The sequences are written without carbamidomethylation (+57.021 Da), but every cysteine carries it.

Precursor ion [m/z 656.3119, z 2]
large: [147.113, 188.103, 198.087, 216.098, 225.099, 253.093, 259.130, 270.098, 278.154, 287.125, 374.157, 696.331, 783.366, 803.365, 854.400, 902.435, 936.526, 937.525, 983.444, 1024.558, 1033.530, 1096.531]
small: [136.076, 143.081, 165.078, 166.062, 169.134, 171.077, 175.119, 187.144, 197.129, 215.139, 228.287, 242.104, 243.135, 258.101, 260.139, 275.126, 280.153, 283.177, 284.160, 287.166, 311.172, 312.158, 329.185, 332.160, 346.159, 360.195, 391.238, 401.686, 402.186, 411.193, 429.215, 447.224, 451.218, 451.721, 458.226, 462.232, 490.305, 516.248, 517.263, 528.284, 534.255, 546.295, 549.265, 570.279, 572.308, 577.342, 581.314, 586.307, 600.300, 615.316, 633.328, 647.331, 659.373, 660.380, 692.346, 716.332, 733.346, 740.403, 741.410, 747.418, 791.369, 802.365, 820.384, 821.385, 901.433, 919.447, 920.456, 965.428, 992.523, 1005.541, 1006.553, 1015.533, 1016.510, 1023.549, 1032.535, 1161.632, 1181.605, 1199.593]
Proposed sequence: NTIEASFSSAER, 0.99
Molecular formula: C54H86N16O22
Theoretical neutral mass: 1310.6103 Da
Bond coverage: 8 of 11
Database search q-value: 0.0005
Order taken from the database: N1-T2, S9-E11
Peak assignments: {"y_9+": 983.44, "y_8+": 854.40, "y_7+": 783.37, "b_2+": 216.10, "y_10+": 1096.53, "a_2+": 188.10, "b_2-H2O+": 198.09, "y_6+": 696.33, "y_5+": 549.27, "b_3-H2O+": 311.17, "y_1+": 175.12, "b_3+": 329.19, "y_9-H2O+": 965.43, "y_4+": 462.23, "b_4+": 458.23, "b_3-NH3+": 312.16}

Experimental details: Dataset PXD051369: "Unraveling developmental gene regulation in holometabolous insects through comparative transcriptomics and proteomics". Species: Bombyx mori. Experimental condition: material: whole animal; time: egg, freshly laid (white); stage: egg. The enzyme used for digestion was trypsin. For these measurements the instrument was Orbitrap Exploris 480 and fragmentation was done by HCD.